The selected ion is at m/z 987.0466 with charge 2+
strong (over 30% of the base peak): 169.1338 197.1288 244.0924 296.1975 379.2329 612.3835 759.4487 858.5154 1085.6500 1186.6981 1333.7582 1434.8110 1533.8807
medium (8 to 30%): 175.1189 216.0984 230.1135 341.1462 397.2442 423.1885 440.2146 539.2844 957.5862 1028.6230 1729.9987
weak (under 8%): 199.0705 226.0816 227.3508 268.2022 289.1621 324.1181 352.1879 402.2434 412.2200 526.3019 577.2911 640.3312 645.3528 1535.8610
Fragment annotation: 175.1189 is y1, 289.1621 is y2, 402.2434 is y3, 612.3835 is y5, 759.4487 is y6, 858.5154 is y7, 957.5862 is y8, 1028.6230 is y9, 1085.6500 is y10, 1186.6981 is y11, 1333.7582 is y12, 1434.8110 is y13, 1533.8807 is y14, 1729.9987 is y16, 244.0924 is b2, 341.1462 is b3, 440.2146 is b4, 539.2844 is b5, 640.3312 is b6, 226.0816 is b2-H2O, 324.1181 is b3-NH3, 423.1885 is b4-NH3, 216.0984 is a2, 412.2200 is a4, 169.1338 is int(PV-CO), 197.1288 is int(PV), 230.1135 is int(TGA), 296.1975 is int(PVV), 397.2442 is int(PVVT)
Candidates, best first:
- NEPVVTFTGAVVFPIINR (99%)
Modified residues: none
Explained intensity: 93%
Bonds covered: 15 of 17
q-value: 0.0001
Observed mass: 1972.079 Da
Stretches of unproven order: N1-E2, P14-I15

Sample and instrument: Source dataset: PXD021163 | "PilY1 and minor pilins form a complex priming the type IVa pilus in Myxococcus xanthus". Taxonomy: Myxococcus xanthus DK 1622. The sample: strain: DK1622 derivative. Proteolytic enzyme: trypsin. Instrument | Q Exactive.